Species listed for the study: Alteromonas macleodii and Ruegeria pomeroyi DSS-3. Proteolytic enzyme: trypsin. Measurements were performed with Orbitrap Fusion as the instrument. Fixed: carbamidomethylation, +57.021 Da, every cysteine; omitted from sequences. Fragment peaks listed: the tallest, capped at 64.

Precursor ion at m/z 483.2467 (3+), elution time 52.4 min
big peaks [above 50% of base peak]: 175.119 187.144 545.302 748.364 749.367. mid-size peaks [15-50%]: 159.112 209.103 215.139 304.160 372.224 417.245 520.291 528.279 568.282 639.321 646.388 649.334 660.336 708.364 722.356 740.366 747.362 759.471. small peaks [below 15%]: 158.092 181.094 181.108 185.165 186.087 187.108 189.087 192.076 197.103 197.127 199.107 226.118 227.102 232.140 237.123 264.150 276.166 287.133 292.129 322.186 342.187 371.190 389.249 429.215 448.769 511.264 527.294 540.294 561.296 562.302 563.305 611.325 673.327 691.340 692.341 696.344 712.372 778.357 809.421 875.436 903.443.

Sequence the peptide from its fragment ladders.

The neutral mass calculated from the precursor m/z 483.2467 and charge 3+ is 1446.718 Da.

y series, C-terminal residue first, counted from water plus a proton (19.018):
y1 175.119: +156.101 = R
y2 304.160: +129.041 = E
y3 417.245: +113.085 = L/I
y4 545.302: +128.057 = Q
y5 708.364: +163.062 = Y
y6 809.421: +101.057 = T
Step from the final y ion to the whole peptide (MH+): 638.30 = an unresolved gap

b series read N-terminus first; origin at a proton (1.007):
b(n) 186.087: +185.080 = possibly A + N, or G + Q (order not shown)
b(n) 342.187: +156.100 = R
b(n) 568.282: +226.095 = possibly E + P (order not shown)
b(n) 639.321: +71.039 = A
b(n) 740.366: +101.045 = T

Reading, N- to C-terminus: {185.080}R{226.095}ATYQLER (unresolved stretches are given as masses). Leu and Ile weigh the same, so both are written L.

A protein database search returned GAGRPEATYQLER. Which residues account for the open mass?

185.080: GAG, 185.080 by calculation
226.095: PE, 226.095 by calculation
Calculated mass 1446.722 Da; observed 1446.718 Da.

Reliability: 0.99
Interpreted peaks:
ion	m/z
a3	158.092
y1	175.119
b3	186.087
y4-18^2+	264.150
y2-17	287.133
y2	304.160
b4	342.187
QLE internal	371.190
y3	417.245
y4-18	527.294
y4-17	528.279
y4	545.302
b6	568.282
a7	611.325
b7	639.321
y11^2+	660.336
y5-17	691.340
y5	708.364
a8	712.372
b8-18	722.356
b8	740.366
y6	809.421